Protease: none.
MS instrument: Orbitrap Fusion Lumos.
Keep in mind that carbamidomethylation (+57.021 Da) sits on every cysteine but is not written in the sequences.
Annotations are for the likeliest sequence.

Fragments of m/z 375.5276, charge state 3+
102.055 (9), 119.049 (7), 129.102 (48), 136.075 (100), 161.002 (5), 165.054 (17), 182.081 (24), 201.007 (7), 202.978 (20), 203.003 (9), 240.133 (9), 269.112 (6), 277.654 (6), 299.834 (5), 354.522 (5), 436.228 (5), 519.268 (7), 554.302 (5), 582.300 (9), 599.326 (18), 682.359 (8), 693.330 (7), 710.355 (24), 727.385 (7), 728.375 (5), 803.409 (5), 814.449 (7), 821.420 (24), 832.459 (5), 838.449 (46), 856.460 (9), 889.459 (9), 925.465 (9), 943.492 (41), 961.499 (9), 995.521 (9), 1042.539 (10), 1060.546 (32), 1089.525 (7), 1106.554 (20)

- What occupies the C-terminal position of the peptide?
  Tyrosine, written Y.

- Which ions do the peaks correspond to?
  136.075 imm. Y; 838.449 b7-H2O; 943.492 b8; 710.355 b6-H2O; 182.081 y1; 995.521 y8; 102.055 a1; 582.300 b5-H2O; 856.460 b7; 269.112 y2

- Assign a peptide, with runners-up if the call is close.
  #1 EGKREQKSY: almost certain

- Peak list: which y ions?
  y1, y2 and y8.

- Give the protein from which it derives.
  Phosphatidylinositol 3-kinase catalytic subunit type 3 (PIK3C3, Q8NEB9, Homo sapiens), residues 27 to 35.

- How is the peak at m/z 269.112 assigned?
  The peak at m/z 269.112 is the ion y2, which here means the last 2 residues (SY), charge 1+.

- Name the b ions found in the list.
  b7 and b8.